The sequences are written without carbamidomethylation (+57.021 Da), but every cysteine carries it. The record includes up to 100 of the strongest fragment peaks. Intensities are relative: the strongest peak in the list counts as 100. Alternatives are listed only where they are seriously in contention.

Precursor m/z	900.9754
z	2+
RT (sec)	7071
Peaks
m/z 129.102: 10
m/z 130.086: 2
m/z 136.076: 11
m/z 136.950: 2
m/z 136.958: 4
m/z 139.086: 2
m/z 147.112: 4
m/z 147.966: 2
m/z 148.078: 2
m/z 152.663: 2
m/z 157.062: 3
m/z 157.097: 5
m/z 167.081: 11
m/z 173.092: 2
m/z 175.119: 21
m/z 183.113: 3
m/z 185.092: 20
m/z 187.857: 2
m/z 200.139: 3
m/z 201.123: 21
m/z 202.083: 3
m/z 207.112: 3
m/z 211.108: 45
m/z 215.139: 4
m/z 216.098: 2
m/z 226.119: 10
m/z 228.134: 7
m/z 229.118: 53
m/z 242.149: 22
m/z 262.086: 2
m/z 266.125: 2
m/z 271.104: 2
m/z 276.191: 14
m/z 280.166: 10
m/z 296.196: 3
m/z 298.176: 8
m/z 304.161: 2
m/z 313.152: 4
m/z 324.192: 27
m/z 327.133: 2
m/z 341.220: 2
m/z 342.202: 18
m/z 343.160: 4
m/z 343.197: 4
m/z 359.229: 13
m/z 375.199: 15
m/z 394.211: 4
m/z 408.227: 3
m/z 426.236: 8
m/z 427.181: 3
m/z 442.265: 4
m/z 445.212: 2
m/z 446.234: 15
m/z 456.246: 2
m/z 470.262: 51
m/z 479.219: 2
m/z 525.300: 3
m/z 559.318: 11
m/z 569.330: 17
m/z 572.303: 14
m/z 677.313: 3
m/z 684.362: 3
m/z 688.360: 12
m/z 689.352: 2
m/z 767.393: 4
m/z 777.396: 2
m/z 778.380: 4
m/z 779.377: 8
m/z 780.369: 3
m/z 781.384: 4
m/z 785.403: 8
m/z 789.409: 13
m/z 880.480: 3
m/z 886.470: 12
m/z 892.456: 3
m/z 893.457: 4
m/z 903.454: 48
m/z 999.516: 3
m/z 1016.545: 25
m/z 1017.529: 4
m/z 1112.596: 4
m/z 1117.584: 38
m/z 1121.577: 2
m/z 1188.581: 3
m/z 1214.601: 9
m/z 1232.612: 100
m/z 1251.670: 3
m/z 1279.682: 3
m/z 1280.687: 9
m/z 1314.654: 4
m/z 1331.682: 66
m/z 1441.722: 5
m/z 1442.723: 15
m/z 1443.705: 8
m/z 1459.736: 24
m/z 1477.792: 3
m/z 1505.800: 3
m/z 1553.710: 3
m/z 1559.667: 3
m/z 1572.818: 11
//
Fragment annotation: 1232.612 [y11], 1331.682 [y12], 229.118 [b2], 470.262 [b4], 903.454 [y8], 211.108 [b2-H2O], 1117.584 [y10], 324.192 [b3-H2O], 1016.545 [y9], 1459.736 [y13], 242.149 [int(LQ)], 175.119 [y1], 201.123 [a2], 342.202 [b3], 569.330 [b5], 375.199 [y3], 446.234 [y4], 1442.723 [y13-NH3], 789.409 [y7], 688.360 [y6], 1572.818 [y14], 559.318 [y5], 1214.601 [y11-H2O], 785.403 [b7], 228.134 [int(QV)], 1441.722 [y13-H2O], 215.139 [int(TL)], 767.393 [b7-H2O], 343.160 [int(QVD)], 442.265 [a4], 1314.654 [y12-NH3], 343.197 [int(TLQ)], 892.456 [prec-NH3++], 684.362 [b6], 999.516 [y9-NH3], 880.480 [b8-H2O], 200.139 [int(QV-CO)], 341.220 [int(LQV)], 304.161 [y2], 456.246 [int(LQVD)], 216.098 [int(NT)]
Putative IDs:
1. (+26.02)-TTLQVDTLNTELAAER: 0.90
Explained intensity: 72%
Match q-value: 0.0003
Source protein: Myosin-10 (Myh10, Q61879)
Position in protein: 1762-1777
Observed mass: 1799.936 Da

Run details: The sample was taken from Mus musculus. Experimental condition: material: whole brain lysate immunoprecipitate; treatment: control IgG IP; extract: gel plug in-gel tryptic digest. Protease used: trypsin. How were the spectra acquired? On Q Exactive Plus, using HCD.